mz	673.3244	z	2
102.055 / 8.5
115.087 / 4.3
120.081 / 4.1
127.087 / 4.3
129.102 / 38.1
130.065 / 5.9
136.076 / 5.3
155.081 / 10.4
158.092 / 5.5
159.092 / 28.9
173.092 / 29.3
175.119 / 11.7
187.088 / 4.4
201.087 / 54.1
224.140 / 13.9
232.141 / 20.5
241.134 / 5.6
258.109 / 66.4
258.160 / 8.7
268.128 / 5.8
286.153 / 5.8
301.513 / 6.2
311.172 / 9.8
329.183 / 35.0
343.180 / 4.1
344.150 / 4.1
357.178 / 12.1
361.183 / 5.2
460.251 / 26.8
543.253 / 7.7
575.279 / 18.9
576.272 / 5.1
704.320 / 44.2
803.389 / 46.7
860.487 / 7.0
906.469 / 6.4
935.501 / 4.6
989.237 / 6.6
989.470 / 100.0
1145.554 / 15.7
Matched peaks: y1 = 175.12, y2 = 232.14, y3 = 361.18, y4 = 460.25, y5 = 575.28, y6 = 704.32, y7 = 803.39, y8 = 989.47, y10 = 1145.55, b2 = 201.09, b3 = 258.11, b4 = 357.18, b5 = 543.25, y1-NH3 = 158.09, a2 = 173.09, a4 = 329.18, int. VW-CO = 258.16, int. VW = 286.15, E immonium = 102.06, W immonium = 159.09
Candidate: AEGVWVEDVEGR, 99%
Explained intensity: 78%
Backbone bonds with an ion: 10 of 11
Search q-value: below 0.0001
Source protein: ornithine aminotransferase (rocD, A0ABY6IER2)
Taxon: Streptomyces peucetius
Neutral mass: 1344.634 Da

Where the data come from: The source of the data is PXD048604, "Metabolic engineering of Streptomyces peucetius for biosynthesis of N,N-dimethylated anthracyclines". Biological source: Streptomyces peucetius subsp. caesius. Proteolysis: trypsin. Instrument = Q Exactive HF; fragmentation = HCD.